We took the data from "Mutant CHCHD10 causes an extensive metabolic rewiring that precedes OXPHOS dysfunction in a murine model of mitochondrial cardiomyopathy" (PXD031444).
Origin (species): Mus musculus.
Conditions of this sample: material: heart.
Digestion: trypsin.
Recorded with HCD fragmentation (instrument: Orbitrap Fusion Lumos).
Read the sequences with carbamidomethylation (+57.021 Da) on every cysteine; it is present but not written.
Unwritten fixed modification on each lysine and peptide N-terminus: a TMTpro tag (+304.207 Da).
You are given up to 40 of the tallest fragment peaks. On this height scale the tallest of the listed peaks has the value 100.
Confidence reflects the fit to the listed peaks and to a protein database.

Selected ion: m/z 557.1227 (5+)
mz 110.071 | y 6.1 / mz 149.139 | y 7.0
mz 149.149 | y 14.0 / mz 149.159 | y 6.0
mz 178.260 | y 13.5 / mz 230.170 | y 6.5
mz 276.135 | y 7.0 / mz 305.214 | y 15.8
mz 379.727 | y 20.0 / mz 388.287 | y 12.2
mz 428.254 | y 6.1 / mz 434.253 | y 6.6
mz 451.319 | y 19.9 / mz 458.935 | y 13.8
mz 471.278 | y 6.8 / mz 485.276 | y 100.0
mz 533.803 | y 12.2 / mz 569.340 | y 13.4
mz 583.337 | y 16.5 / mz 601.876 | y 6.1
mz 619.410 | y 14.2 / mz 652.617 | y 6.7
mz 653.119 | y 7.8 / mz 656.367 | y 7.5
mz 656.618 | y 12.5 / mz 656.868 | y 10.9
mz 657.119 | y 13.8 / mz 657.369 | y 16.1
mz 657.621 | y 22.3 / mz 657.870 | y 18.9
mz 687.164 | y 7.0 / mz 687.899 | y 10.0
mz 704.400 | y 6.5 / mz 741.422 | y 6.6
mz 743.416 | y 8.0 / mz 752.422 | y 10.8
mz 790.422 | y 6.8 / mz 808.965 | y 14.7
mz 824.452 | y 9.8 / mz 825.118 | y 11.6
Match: none found
Precursor neutral mass: 2780.577 Da